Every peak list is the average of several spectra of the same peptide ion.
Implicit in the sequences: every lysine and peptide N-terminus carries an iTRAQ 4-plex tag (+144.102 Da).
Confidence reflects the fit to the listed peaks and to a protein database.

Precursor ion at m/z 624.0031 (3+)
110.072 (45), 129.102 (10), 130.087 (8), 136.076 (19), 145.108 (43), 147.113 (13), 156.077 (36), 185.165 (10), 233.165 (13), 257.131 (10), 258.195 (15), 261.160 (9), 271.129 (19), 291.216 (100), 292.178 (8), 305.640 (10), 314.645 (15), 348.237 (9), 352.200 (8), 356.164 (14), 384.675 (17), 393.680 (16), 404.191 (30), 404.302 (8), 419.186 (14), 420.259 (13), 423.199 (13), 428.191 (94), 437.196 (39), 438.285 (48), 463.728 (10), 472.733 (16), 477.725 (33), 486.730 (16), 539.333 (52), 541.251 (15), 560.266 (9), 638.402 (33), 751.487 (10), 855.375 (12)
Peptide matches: {"GSDHSTGSVFIVTFK": 0.99}
Modified residues: only the fixed ones | Chemical formula: C79[13C]6H132N20[15N]2O25 | Theoretical neutral mass: 1868.9876 Da | Intensity explained: 76% | Protein match: DNA/RNA-binding protein ALBA4 (ALBA4, A0A5K1K8Y8) | Residues: 226-240
Labelled peaks:
m/z 291.216: y1
m/z 438.285: y2
m/z 539.333: y3
m/z 638.402: y4
m/z 751.487: y5
m/z 404.191: b3
m/z 541.251: b4
m/z 271.129: b4++
m/z 314.645: b5++
m/z 393.680: b7++
m/z 437.196: b8++
m/z 486.730: b9++
m/z 560.266: b10++
m/z 305.640: b5-H2O++
m/z 356.164: b6-H2O++
m/z 384.675: b7-H2O++
m/z 855.375: b8-H2O
m/z 428.191: b8-H2O++
m/z 477.725: b9-H2O++
m/z 233.165: internal FI-CO
m/z 261.160: internal FI
m/z 110.072: immonium H
m/z 145.108: whole tag

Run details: The sample is from Plasmodium falciparum. Peptides were fragmented with HCD.